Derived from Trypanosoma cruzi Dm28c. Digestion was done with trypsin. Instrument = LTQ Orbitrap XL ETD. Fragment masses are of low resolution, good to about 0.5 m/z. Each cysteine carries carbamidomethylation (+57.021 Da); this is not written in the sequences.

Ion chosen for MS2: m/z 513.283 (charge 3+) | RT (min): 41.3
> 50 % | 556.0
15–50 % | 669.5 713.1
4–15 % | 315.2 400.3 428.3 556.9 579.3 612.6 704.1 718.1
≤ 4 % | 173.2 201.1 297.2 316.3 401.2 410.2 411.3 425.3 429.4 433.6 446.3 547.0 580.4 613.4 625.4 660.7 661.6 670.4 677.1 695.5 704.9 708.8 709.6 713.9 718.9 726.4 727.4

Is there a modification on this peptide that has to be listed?
Nope.

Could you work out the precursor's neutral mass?
Evaluating 3 × (m/z − 1.00728) gives 1536.827 Da.

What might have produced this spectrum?
LSNLPTSVTEAHIR [confident, 99%]

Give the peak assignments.
* 201.1 = b2
* 315.2 = b3
* 400.3 = a4
* 410.2 = b4-H2O
* 428.3 = b4
* 429.4 = b4 isotope
* 547.0 = y10-H2O 2+
* 556.0 = y10 2+
* 612.6 = y11 2+
* 669.5 = y12 2+
* 704.1 = y13-H2O 2+
* 713.1 = y13 2+
* 726.4 = y6
* 727.4 = y6 isotope